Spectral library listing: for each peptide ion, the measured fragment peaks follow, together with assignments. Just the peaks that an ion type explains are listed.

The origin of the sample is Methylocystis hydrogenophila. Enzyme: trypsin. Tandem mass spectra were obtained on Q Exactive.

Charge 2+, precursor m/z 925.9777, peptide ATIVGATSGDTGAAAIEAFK
147.113 [10] = y1
173.092 [15] = b2
185.165 [9] = int(IV-28)
213.159 [8] = int(IV)
268.166 [100] = b3-18
286.176 [38] = b3
294.181 [11] = y2
357.250 [11] = a4
365.219 [11] = y3
385.246 [13] = b4
424.257 [16] = b5-18
442.266 [8] = b5
494.261 [28] = y4
495.297 [19] = b6-18
596.343 [9] = b7-18
607.345 [18] = y5
678.382 [18] = y6
749.421 [16] = y7
774.386 [8] = y17-18(2+)
877.479 [28] = y9
978.525 [31] = y10
1093.552 [16] = y11
1150.574 [59] = y12
1237.606 [66] = y13
1338.654 [68] = y14
1409.692 [25] = y15
1448.713 [9] = y16-18
1466.713 [94] = y16
1565.778 [19] = y17
Match confidence: 99%